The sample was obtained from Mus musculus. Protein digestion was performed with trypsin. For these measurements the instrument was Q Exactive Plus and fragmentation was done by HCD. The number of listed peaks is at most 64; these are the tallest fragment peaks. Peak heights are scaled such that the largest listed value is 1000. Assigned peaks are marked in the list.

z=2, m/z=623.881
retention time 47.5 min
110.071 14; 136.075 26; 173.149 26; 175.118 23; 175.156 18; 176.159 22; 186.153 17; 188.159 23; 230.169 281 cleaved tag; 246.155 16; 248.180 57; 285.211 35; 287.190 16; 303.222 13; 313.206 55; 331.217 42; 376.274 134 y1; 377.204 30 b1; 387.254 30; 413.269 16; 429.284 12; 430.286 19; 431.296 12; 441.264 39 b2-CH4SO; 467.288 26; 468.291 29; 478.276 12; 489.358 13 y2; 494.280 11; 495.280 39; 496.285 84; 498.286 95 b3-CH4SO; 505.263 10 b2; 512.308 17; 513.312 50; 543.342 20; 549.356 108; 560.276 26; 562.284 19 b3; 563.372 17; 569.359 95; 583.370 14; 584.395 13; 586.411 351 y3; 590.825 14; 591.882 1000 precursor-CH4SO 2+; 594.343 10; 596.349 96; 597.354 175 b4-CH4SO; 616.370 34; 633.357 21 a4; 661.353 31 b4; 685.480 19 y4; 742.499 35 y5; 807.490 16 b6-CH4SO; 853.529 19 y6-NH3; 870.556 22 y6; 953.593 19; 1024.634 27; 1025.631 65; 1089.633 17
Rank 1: [TMT6plex]-M[Oxidation]QGVPLK[TMT6plex] (high, 99%)
Mods: a TMT 6/10/11-plex tag on the N-terminus, oxidation on M1 and a TMT 6/10/11-plex tag on K7
Molecular formula: C50[13C]8H101N11[15N]2O14S
Explained intensity: 63%
Bonds covered: 6 of 6
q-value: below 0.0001
Source protein: DNA-binding protein SATB1 (Satb1, Q60611)
Location: 52-58
Taxon: Mus musculus
Precursor neutral mass: 1245.747 Da